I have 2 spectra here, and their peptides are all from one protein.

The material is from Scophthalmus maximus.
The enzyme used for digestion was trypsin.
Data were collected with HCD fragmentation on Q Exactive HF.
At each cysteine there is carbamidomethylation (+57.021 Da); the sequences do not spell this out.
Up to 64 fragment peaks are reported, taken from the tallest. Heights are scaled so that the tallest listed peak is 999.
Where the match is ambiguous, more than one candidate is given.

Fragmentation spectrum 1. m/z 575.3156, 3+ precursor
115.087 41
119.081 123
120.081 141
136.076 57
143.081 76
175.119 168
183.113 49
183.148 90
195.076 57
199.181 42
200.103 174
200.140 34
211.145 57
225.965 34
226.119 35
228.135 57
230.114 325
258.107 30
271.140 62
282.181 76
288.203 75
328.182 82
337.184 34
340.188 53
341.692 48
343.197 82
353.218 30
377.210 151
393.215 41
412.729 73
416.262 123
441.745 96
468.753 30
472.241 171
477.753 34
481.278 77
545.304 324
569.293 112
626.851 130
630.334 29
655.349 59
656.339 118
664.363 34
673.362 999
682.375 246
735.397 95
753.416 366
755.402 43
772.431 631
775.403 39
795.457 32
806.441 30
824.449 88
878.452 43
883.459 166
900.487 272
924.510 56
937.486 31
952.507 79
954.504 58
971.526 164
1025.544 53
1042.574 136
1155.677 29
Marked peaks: 175.119 -> y1 +R | 288.203 -> y2 +L | 416.262 -> y3 +Q | 545.304 -> y4 +E | 673.362 -> y5 +Q | 337.184 -> y5^2 | 772.431 -> y6 +V | 900.487 -> y7 +Q | 971.526 -> y8 +A | 626.851 -> y11^2 +PLA | 230.114 -> b2 +TQ | 343.197 -> b3 +L | 472.241 -> b4 +E | 569.293 -> b5 +P | 682.375 -> b6 +L | 753.416 -> b7 +A | 824.449 -> b8 +A | 952.507 -> b9 +Q | 655.349 -> y5-H2O | 656.339 -> y5-NH3 | 328.182 -> y5-H2O^2 | 755.402 -> y6-NH3 | 883.459 -> y7-NH3 | 441.745 -> y7-H2O^2 | 954.504 -> y8-NH3 | 477.753 -> y8-NH3^2 | 1025.544 -> y9-NH3 | 664.363 -> b6-H2O | 735.397 -> b7-H2O | 806.441 -> b8-H2O | 924.510 -> a9 | 115.087 -> internal AA-CO | 143.081 -> internal AA | 183.148 -> internal PL-CO | 200.103 -> internal AQ | 200.140 -> internal QV-CO | 211.145 -> internal PL | 228.135 -> internal QV | 258.107 -> internal QE | 271.140 -> internal AAQ | 282.181 -> internal PLA | 340.188 -> internal LEP | 353.218 -> internal PLAA | 481.278 -> internal PLAAQ
First choice: TQLEPLAAQVQEQLR
Estimated confidence: 99%

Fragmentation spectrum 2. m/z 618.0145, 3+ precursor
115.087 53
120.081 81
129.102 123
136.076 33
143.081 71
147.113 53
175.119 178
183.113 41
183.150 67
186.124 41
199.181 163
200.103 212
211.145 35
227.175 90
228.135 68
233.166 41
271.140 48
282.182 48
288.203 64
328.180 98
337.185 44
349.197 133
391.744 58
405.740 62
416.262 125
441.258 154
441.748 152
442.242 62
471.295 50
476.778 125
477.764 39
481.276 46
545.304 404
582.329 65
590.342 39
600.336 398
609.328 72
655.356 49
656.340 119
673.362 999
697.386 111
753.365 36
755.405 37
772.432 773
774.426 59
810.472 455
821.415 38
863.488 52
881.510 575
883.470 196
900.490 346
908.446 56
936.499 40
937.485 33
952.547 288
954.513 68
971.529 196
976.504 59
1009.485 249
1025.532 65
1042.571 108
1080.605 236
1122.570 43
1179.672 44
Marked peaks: 175.119 -> y1 +R | 288.203 -> y2 +L | 416.262 -> y3 +Q | 545.304 -> y4 +E | 673.362 -> y5 +Q | 337.185 -> y5^2 | 772.432 -> y6 +V | 900.490 -> y7 +Q | 971.529 -> y8 +A | 1042.571 -> y9 +A | 471.295 -> b4 | 600.336 -> b5 +E | 697.386 -> b6 +P | 349.197 -> b6^2 | 810.472 -> b7 +L | 405.740 -> b7^2 | 881.510 -> b8 +A | 441.258 -> b8^2 | 952.547 -> b9 +A | 476.778 -> b9^2 | 1080.605 -> b10 +Q | 1179.672 -> b11 +V | 590.342 -> b11^2 | 655.356 -> y5-H2O | 656.340 -> y5-NH3 | 328.180 -> y5-H2O^2 | 755.405 -> y6-NH3 | 883.470 -> y7-NH3 | 441.748 -> y7-H2O^2 | 1025.532 -> y9-NH3 | 582.329 -> b5-H2O | 115.087 -> internal AA-CO | 143.081 -> internal AA | 183.150 -> internal PL-CO | 200.103 -> internal AQ | 211.145 -> internal PL | 228.135 -> internal QV | 271.140 -> internal AAQ | 282.182 -> internal PLA | 481.276 -> internal PLAAQ
First choice: KTQLEPLAAQVQEQLR
Estimated confidence: 99%

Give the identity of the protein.
Putative type-4 ice-structuring protein-like (LOC118291851, A0A2U9CZM5).

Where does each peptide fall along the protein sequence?
KTQLEPLAAQVQEQLR (65-80), TQLEPLAAQVQEQLR (66-80).

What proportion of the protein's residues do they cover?
13% (16 of 124 residues).